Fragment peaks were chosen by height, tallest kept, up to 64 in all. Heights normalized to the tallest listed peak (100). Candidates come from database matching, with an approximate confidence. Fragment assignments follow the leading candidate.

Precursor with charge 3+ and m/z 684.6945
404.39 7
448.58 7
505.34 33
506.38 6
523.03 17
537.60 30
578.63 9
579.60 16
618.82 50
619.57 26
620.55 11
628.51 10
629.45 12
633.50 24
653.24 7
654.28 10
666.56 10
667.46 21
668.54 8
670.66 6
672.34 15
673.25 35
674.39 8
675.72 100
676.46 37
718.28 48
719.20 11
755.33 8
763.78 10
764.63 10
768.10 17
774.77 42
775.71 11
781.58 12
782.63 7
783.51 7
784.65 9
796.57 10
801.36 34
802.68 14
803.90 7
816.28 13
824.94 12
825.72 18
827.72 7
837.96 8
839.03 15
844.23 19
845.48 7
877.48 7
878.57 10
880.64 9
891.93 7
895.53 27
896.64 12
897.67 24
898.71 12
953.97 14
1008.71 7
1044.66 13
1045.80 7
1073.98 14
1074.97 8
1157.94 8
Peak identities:
718.28 → b12(2+)
774.77 → b13(2+)
505.34 → y4
895.53 → y7
523.03 → b9(2+)
579.60 → b10(2+)
1044.66 → b9
816.28 → b14-H2O(2+)
824.94 → b14(2+)
781.58 → y6
896.64 → y7 iso1
878.57 → y7-NH3
578.63 → y9(2+)
782.63 → y6 iso1
404.39 → y3
1045.80 → b9 iso1
1008.71 → y8
877.48 → y7-H2O
506.38 → y4 iso1
Best hit: QNALVEELFLNYLTQEK (high, 99%)
Molecular formula: C93H146N22O30
Calculated monoisotopic mass: 2051.0575 Da
Precursor mass error: +2.0 ppm
Matched intensity: 29%
Taxon: Selaginella moellendorffii
Precursor neutral mass: 2051.062 Da
Order taken from the database: Q1-L8, Q15-K17

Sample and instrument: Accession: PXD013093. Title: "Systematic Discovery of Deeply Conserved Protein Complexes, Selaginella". The sample was prepared from Selaginella moellendorffii. Co-fractionation mass spectrometry of a native protein extract from the spike moss Selaginella moellendorffii to discover conserved protein complexes. One extract from green tissue was separated by size exclusion chromatography and by a triple-column ion exchange series, and each fraction was analysed by LC-MS/MS. Experimental condition: run type: fraction series; material: green tissue; extract: native protein extract, size exclusion chromatography; fraction: SEC fraction 26. The proteins were cleaved with trypsin. The experiment used Orbitrap Fusion Lumos as its mass spectrometer. Fragment m/z values are accurate only to about 0.5.